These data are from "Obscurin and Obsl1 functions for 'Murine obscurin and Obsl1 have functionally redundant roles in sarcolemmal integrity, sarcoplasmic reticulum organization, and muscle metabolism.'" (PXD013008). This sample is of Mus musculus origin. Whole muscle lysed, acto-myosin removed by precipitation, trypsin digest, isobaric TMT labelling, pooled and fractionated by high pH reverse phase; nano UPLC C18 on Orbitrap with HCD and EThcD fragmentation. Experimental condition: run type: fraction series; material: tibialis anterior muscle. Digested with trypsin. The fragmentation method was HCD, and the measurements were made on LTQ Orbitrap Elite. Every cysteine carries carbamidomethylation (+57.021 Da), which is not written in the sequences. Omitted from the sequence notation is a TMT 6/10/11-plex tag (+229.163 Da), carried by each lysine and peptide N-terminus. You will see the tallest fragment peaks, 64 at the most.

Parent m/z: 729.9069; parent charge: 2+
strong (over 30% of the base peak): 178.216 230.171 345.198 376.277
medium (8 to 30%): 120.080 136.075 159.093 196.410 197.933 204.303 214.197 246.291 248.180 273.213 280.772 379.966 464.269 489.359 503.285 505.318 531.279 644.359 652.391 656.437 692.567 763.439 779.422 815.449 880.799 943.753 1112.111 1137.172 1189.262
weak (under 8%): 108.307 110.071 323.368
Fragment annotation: 376.277 -> y1 +K, 505.318 -> y2 +E, 652.391 -> y3 +F, 815.449 -> y4 +Y, 345.198 -> b1 +D, 531.279 -> b2 +W, 644.359 -> b3 +L, 503.285 -> a2, 120.080 -> imm(F), 136.075 -> imm(Y), 159.093 -> imm(W), 230.171 -> whole tag
Proposed peptides:
* DWLYFEK (prob. 99%)
Modified residues: only the fixed ones
Calculated monoisotopic mass: 1457.7960 Da
Error: +2.2 ppm
Backbone bonds with an ion: 6 of 6
Protein match: Heat shock 70 kDa protein 12B (Hspa12b, Q9CZJ2)
Residues: 136-142
Neutral mass: 1457.799 Da
Order taken from the database: none